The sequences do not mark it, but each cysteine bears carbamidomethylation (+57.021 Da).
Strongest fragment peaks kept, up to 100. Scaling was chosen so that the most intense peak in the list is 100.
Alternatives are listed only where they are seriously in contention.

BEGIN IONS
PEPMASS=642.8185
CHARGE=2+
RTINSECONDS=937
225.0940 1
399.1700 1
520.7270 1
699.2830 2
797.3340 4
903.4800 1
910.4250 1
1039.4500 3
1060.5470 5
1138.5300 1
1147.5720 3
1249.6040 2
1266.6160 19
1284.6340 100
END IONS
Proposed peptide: HSSAAEDVLEVK, probable
Modifications: none
Molecular formula: C54H89N15O21
Bonds covered: 6 of 11
Protein: Glycine cleavage system P protein (PDIGIT_LOCUS13125, A0A9W4UR72)
Protein positions: 61-72
Protein's organism: Periconia digitata
Precursor neutral mass: 1283.622 Da
Peptide ends: one end was not made by the enzyme
Order not shown by the fragments: S3-V8
Fragment annotation:
| m/z | ion |
|---|---|
| 225.0940 | b2 |
| 399.1700 | b8++ |
| 797.3340 | b8 |
| 910.4250 | b9 |
| 1039.4500 | b10 |
| 1060.5470 | y10 |
| 1138.5300 | b11 |
| 1147.5720 | y11 |
| 1284.6340 | prec |

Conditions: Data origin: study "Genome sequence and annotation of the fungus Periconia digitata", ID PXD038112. The biological material was derived from Periconia digitata. Sample conditions: strain: Y3 (CNCM I-4278); material: mycelium. Protease used: trypsin. The instrument used was timsTOF Pro.